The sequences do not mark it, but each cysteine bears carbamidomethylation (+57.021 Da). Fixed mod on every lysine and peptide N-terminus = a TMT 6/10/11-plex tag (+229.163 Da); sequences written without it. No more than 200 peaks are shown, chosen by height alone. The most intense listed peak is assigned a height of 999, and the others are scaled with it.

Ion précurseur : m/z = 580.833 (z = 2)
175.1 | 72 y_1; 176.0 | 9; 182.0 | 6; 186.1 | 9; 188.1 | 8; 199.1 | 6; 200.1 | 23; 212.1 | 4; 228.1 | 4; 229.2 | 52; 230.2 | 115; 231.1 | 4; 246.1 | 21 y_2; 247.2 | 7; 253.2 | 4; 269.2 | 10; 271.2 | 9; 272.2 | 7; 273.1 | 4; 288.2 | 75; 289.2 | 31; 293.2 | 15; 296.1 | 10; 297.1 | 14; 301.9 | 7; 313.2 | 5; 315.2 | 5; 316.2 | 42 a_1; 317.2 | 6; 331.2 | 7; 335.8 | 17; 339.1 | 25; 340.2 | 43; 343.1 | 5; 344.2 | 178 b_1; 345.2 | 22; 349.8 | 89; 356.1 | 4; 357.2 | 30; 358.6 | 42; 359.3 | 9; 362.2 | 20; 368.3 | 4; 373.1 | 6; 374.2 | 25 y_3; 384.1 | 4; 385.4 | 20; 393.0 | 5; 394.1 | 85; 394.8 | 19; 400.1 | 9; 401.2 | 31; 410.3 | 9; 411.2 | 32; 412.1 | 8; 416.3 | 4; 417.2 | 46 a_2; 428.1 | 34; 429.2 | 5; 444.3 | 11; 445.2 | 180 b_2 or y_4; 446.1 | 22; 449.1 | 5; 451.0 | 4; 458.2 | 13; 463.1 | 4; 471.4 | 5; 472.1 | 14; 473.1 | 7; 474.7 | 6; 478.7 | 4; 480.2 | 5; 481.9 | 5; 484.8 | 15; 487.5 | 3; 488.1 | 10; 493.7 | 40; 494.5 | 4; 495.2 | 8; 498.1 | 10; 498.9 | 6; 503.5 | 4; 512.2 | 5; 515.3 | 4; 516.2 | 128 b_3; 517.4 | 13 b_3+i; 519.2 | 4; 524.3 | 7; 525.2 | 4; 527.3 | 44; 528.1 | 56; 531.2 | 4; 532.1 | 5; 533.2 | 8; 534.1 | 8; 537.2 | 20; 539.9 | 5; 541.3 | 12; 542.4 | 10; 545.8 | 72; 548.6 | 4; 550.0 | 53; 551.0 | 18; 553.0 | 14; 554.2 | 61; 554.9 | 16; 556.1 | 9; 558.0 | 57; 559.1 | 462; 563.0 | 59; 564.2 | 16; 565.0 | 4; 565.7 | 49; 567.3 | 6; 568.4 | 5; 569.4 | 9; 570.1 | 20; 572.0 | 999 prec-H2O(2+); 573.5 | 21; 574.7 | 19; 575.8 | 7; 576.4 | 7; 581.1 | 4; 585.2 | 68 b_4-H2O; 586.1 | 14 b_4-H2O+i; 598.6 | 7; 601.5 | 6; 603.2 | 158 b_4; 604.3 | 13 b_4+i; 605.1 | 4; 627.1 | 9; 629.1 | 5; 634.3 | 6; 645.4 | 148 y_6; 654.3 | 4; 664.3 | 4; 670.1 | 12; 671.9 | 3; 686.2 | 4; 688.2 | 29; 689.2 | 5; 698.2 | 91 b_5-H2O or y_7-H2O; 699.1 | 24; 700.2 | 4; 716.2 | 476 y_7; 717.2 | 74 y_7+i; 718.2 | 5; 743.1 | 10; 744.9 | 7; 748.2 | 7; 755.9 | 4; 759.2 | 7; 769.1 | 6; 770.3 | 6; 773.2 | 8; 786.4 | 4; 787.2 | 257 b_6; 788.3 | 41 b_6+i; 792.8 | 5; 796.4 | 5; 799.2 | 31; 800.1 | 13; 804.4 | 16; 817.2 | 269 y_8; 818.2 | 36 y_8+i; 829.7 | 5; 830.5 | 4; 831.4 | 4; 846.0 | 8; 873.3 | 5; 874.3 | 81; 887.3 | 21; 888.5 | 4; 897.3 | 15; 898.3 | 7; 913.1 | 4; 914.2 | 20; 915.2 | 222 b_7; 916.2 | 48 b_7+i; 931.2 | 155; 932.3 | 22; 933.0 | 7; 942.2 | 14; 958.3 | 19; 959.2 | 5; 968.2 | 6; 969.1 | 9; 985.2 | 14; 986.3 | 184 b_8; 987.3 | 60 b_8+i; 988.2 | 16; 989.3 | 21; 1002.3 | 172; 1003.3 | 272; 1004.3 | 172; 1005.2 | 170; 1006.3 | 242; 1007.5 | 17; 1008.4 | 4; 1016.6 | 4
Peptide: NTASIAQAR
Confidence: high, 99%
Could also be: none
Elemental formula: C45[13C]4H86N15[15N]O16 | Bond coverage: 7 of 8 | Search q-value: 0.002 | Observed mass: 1159.651 Da | Specificity: one end was not made by the enzyme

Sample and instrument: The sample derives from Mus musculus. The digesting enzyme was trypsin. Fragmentation = CID. The fragment scans are low resolution (about ±0.5 m/z).